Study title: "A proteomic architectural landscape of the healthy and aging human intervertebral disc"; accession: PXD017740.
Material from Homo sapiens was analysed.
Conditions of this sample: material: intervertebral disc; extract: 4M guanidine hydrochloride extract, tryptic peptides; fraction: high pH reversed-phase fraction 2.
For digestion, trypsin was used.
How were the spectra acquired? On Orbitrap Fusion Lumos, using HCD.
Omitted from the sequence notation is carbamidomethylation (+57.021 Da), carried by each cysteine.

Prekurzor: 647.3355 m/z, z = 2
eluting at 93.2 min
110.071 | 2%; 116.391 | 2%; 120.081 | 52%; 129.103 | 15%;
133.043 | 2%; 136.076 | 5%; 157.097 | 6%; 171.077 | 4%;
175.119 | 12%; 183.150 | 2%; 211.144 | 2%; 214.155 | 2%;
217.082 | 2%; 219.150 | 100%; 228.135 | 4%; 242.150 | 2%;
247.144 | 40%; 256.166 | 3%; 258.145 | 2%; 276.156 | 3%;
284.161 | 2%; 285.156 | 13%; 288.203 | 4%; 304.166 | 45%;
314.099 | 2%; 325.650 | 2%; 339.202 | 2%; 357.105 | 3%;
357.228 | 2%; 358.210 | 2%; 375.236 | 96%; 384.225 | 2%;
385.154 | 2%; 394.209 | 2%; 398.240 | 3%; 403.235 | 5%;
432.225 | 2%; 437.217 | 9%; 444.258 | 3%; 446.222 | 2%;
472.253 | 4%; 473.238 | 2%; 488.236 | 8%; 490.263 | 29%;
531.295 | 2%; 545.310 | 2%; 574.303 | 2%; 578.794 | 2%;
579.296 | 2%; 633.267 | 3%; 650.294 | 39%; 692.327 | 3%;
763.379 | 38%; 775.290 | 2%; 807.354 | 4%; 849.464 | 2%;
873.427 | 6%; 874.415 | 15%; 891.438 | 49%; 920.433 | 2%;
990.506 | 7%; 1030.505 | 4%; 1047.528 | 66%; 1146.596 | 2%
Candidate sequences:
1. FVGVQLCN[+0.9840]SLR, 0.99
PTMs: deamidation on N8 | Elemental formula: C56H92N16O17S | Order not fixed by the main ion series: none
Annotation:
120.08 → immonium F
129.10 → int(VG-CO)
133.04 → immonium C(cam)
157.10 → int(VG)
175.12 → y1
214.16 → int(QL-CO)
219.15 → a2
228.14 → int(VQ)
242.15 → int(QL)
247.14 → b2
256.17 → int(VGV)
285.16 → int(GVQ)
288.20 → y2
304.17 → b3
325.65 → y5^2+
357.23 → y3-H2O
358.21 → y3-NH3
375.24 → y3
384.23 → int(VGVQ)
398.24 → int(GVQL)
403.24 → b4
437.22 → y7-H2O^2+
446.22 → y7^2+
472.25 → y4-H2O
473.24 → y4-NH3
490.26 → y4
531.30 → b5
633.27 → y5-NH3
650.29 → y5
763.38 → y6
873.43 → y7-H2O
874.42 → y7-NH3
891.44 → y7
990.51 → y8
1030.51 → y9-NH3
1047.53 → y9
1146.60 → y10